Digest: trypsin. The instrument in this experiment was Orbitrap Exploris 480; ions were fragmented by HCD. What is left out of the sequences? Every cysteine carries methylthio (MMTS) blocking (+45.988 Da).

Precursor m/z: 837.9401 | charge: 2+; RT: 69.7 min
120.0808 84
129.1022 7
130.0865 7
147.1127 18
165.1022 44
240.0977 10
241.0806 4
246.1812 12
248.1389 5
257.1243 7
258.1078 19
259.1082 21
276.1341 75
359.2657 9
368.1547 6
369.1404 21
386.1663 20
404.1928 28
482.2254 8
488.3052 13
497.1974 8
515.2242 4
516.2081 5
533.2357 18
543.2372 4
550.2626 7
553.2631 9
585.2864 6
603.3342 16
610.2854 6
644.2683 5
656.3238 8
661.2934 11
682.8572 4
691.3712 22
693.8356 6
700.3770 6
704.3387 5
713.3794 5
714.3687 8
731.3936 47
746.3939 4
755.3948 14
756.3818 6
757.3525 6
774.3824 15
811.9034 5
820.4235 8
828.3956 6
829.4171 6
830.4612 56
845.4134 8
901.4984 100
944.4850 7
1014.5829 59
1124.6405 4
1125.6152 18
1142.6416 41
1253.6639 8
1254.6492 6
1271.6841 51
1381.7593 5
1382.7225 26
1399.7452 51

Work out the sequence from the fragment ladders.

The neutral mass of the precursor (m/z 837.9401, 2+) is 1673.866 Da.

From the C-terminus, the y series, with water plus one proton (19.018) as its origin:
y1 147.1127: +128.0949 = K
y2 246.1812: +99.0685 = V
y3 359.2657: +113.0845 = L/I
y4 488.3052: +129.0395 = E
y5 603.3342: +115.0290 = D
y6 731.3936: +128.0594 = Q
y7 830.4612: +99.0676 = V
y8 901.4984: +71.0372 = A
y9 1014.5829: +113.0845 = L/I
y10 1142.6416: +128.0587 = Q
y11 1271.6841: +129.0425 = E
y12 1399.7452: +128.0611 = Q
Step from the final y ion to the whole peptide (MH+): 275.13 = a gap that could be F + Q, or K + M(+15.99)

b-ion ladder, read starting at the N-terminus, from a single proton (1.007):
b2 276.1341: +275.1268 = a gap that could be F + Q, or K + M(+15.99)
b3 404.1928: +128.0587 = Q
b4 533.2357: +129.0429 = E
b5 661.2934: +128.0577 = Q
b6 774.3824: +113.0890 = L/I
b7 845.4134: +71.0310 = A
b8 944.4850: +99.0716 = V

Reading, N- to C-terminus: {275.1268}QEQLAVQDELVK (unresolved stretches are given as masses). L = Leu or Ile.

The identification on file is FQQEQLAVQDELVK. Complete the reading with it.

275.1268 Da is FQ, whose residues add up to 275.127.
The whole peptide comes to 1673.862 Da, against 1673.866 measured.

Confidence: 99%
Marked peaks:
ion	m/z
imm F	120.0808
y1-H2O	129.1022
y1-NH3	130.0865
y1	147.1127
internal QE-H2O	240.0977
y2	246.1812
a2	248.1389
internal QQ	257.1243
internal QE	258.1078
b2-NH3	259.1082
b2	276.1341
y3	359.2657
internal QQE-H2O	368.1547
internal QQE	386.1663
b3	404.1928
y4	488.3052
b4-H2O	515.2242
b4-NH3	516.2081
b4	533.2357
y5	603.3342
b5-NH3	644.2683
b5	661.2934
y12-H2O++	691.3712
y12++	700.3770
y6-H2O	713.3794
y6-NH3	714.3687
y6	731.3936
y13-H2O++	755.3948
b6-NH3	757.3525
b6	774.3824
b7-NH3	828.3956
y7	830.4612
b7	845.4134
y8	901.4984
b8	944.4850
y9	1014.5829
y10-H2O	1124.6405
y10-NH3	1125.6152
y10	1142.6416
y11-H2O	1253.6639
y11-NH3	1254.6492
y11	1271.6841
y12-NH3	1382.7225
y12	1399.7452